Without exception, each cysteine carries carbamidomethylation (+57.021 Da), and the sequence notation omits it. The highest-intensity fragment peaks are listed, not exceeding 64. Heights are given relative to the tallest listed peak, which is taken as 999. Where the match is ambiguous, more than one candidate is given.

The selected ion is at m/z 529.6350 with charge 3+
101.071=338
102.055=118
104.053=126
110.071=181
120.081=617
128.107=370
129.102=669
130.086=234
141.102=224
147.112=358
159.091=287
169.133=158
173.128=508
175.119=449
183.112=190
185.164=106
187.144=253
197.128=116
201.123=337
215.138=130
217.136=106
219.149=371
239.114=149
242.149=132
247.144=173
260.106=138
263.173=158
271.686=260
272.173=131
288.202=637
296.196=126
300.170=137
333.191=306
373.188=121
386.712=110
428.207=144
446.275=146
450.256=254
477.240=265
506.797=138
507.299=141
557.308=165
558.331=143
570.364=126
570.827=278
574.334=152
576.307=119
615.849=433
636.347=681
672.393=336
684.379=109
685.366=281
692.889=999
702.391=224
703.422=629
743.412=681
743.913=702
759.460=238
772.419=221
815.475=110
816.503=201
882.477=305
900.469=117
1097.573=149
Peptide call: KKEAISDLQQLWK 0.99
Mods: none
Elemental formula: C72H119N19O21
Calculated mass: 1585.8828 Da
Share of listed intensity explained: 22%
Protein match: Signal recognition particle subunit SRP72 (SRP72, O76094)
Measured neutral mass: 1585.883 Da
Fragment ions: y1 = 147.112, y2 = 333.191, y3 = 446.275, y4 = 574.334, y5 = 702.391, y6 = 815.475, b2²⁺ = 129.102, b5 = 570.364, b7 = 772.419, b7²⁺ = 386.712, y1-NH3 = 130.086, y4-NH3 = 557.308, y5-NH3 = 685.366, imm(Q) = 101.071, imm(E) = 102.055, imm(W) = 159.091

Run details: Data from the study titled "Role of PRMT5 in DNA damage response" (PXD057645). Source species: Homo sapiens. Sample conditions: treatment: untreated. Proteins were digested with trypsin. Mass spectrometer: Orbitrap Exploris 240. Fragmentation method: HCD.